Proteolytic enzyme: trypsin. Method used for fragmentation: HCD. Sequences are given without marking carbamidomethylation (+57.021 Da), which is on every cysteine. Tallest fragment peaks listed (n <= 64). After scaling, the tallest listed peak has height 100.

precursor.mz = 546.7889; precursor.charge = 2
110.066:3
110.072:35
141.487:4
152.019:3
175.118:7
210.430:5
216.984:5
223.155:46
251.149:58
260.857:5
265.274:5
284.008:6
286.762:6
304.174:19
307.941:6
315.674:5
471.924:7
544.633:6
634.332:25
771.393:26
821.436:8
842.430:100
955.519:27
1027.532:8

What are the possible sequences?
* HLAHSMLQR (prob. 0.99)

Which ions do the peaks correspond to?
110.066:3 ?
110.072:35 Imm-H
141.487:4 ?
152.019:3 ?
175.118:7 y1
210.430:5 ?
216.984:5 ?
223.155:46 a2
251.149:58 b2
260.857:5 ?
265.274:5 ?
284.008:6 ?
286.762:6 ?
304.174:19 b3-H2O
307.941:6 ?
315.674:5 ?
471.924:7 ?
544.633:6 ?
634.332:25 y5
771.393:26 y6
821.436:8 ?
842.430:100 y7
955.519:27 y8
1027.532:8 ?

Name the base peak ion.
At m/z 842.430 the ion is y7, which denotes the last 7 residues (AHSMLQR), charge 1+.